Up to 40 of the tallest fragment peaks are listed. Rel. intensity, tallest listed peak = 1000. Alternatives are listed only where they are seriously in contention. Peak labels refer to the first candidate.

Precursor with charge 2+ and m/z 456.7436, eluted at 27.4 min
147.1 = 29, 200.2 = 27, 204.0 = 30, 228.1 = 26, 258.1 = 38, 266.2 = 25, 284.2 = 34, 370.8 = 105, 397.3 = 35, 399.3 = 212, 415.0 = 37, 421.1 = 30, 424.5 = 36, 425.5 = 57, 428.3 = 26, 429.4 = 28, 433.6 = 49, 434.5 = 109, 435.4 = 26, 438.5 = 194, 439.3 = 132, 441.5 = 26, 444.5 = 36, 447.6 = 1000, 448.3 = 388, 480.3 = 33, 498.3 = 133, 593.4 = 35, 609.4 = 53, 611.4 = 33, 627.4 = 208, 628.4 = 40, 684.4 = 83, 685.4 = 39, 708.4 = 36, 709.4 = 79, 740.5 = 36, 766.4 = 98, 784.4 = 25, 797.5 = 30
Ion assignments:
m/z 147.1: y1
m/z 284.2: y2
m/z 498.3: y4
m/z 627.4: y5
m/z 740.5: y6
m/z 370.8: y6^2+
m/z 797.5: y7
m/z 399.3: y7^2+
m/z 766.4: b7
m/z 266.2: y2-18
m/z 480.3: y4-18
m/z 609.4: y5-18
m/z 611.4: b6-18
m/z 258.1: a3
m/z 447.6: precursor-18^2+
m/z 628.4: y5 13C
Top candidate: N[Deamidated]GLETLHK
ID confidence: 99%
PTMs: deamidation on N1
Molecular formula: C39H65N11O14
Explained intensity: 57%
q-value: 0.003
Protein match: Iron-sulfur protein (CD630_07300, Q189S3)
Species: Clostridioides difficile
Neutral mass: 911.473 Da
Order not shown by the fragments: T5-L6

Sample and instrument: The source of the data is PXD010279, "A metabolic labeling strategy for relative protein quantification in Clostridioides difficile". The sample was obtained from Clostridioides difficile 630. Experimental condition: strain: 630Δerm; material: cells; extract: cytosolic protein fraction; medium: brain heart infusion (BHI) complex medium; time: early stationary phase; internal standard: 15N-labelled cells grown on 15N-CDCM. Proteins were proteolysed with trypsin. Spectra from LTQ Orbitrap Velos, fragmentation method CID. The fragment scans are low resolution (about ±0.5 m/z).